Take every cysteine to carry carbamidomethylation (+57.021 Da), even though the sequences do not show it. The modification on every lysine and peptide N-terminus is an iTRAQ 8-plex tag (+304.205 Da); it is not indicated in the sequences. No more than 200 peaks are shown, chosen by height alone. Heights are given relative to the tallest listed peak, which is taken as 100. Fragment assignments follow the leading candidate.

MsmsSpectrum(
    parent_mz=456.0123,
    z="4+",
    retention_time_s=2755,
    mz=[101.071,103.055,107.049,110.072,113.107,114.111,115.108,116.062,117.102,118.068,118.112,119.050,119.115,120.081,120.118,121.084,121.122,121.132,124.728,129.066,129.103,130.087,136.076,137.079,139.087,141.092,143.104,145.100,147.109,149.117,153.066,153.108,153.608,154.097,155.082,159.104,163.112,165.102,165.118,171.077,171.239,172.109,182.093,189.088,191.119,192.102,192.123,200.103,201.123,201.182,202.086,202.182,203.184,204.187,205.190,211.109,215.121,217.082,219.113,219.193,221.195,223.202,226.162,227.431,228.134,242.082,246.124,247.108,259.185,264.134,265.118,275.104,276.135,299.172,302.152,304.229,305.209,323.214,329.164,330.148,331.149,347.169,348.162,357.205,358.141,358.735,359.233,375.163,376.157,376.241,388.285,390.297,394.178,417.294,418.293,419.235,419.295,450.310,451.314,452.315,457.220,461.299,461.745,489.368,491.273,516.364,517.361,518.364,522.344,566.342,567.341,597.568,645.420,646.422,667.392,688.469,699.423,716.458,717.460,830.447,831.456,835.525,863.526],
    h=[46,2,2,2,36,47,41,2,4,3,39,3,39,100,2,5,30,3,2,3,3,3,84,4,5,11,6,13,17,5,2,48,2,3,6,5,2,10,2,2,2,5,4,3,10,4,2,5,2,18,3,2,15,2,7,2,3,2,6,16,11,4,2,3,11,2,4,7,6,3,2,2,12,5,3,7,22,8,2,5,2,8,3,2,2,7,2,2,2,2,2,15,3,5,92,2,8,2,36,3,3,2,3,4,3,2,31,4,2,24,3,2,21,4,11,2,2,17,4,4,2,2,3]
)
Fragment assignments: y1+ at 451.314 | y1++ at 226.162 | y2+ at 566.342 | y3+ at 667.392 | y4+ at 830.447 | b1+ at 418.293 | b2+ at 517.361 | b3+ at 645.420 | b4+ at 716.458 | b5+ at 863.526 | b4-NH3+ at 699.423 | a1+ at 390.297 | a2+ at 489.368 | a5+ at 835.525 | int(QA-CO) at 172.109 | int(TD-CO) at 189.088 | int(QA) at 200.103 | int(TD) at 217.082 | int(AF) at 219.113 | int(VQ) at 228.134 | int(YT-H2O) at 247.108 | int(YT) at 265.118 | int(FQ) at 276.135 | int(QAF) at 347.169 | immonium Q at 101.071 | immonium Y at 136.076 | intact tag at 305.209 | reporter at 113.107 | reporter at 114.111 | reporter at 115.108 | reporter at 117.102 | reporter at 118.112 | reporter at 119.115 | reporter at 120.118 | reporter at 121.122 | immonium Y isotope at 137.079 | b1+ isotope at 419.295 | y1+ isotope at 452.315 | b2+ isotope at 518.364 | y2+ isotope at 567.341 | b3+ isotope at 646.422 | b4+ isotope at 717.460 | y4+ isotope at 831.456
Putative peptide: LVQAFQYTDK (99%)
PTMs: only the fixed ones; Molecular formula: C70[13C]14H133N19[15N]2O23; Monoisotopic mass: 1820.0294 Da; Precursor error: -5.1 ppm; Bonds covered: 9 of 9; Residues whose order the peaks leave open: none

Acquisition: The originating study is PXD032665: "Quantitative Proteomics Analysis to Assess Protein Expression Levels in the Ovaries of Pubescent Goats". Sample origin: Capra hircus. Experimental condition: strain: Anhui white goat; material: ovary; itraq mix: prepubertal and pubertal ovaries. Enzyme: trypsin. The data come from Q Exactive HF.